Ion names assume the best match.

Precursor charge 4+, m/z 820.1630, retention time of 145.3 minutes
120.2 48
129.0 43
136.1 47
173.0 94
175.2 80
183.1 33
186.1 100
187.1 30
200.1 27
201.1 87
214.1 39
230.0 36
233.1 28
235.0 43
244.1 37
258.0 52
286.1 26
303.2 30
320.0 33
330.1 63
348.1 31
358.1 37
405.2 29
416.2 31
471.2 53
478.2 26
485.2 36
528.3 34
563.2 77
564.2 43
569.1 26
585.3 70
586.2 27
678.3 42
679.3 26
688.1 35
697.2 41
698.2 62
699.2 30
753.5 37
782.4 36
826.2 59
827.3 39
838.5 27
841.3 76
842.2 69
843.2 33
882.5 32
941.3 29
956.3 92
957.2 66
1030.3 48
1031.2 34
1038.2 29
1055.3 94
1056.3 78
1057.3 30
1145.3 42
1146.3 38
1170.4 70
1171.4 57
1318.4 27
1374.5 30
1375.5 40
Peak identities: 136.1 Imm-Y, 175.2 y1, 186.1 a2, 214.1 b2, 286.1 y2-NH3, 303.2 y2, 416.2 y3, 471.2 b4 or b8++, 528.3 b9++ or y8++, 563.2 y4, 585.3 b5, 586.2 b5 13C, 678.3 y5, 698.2 b6, 699.2 b6 13C, 826.2 b7, 827.3 b7 13C, 838.5 y14++, 841.3 y6, 941.3 b8, 956.3 y7, 957.2 y7 13C, 1038.2 b9-NH3 or y8-NH3, 1170.4 y9, 1171.4 y9 13C, 1374.5 y11
Rank 1: NVKENIQDNISLFSLGMGFDVDYDFLKR
Est. probability: 99%
PTMs: none
Precursor mass error: +3.2 ppm
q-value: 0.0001
Source protein: Inter-alpha-trypsin inhibitor heavy chain H2 (ITIH2, P19823)
Taxon: Homo sapiens

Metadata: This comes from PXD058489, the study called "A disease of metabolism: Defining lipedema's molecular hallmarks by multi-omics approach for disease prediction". Sample: Homo sapiens. Sample details: run type: fraction series; material: subcutaneous adipose tissue; fraction: gel slice 1. Digestion protease: trypsin. The mass spectrometer was Orbitrap Fusion Lumos. Low-resolution MS/MS; allow 0.5 m/z on fragment masses.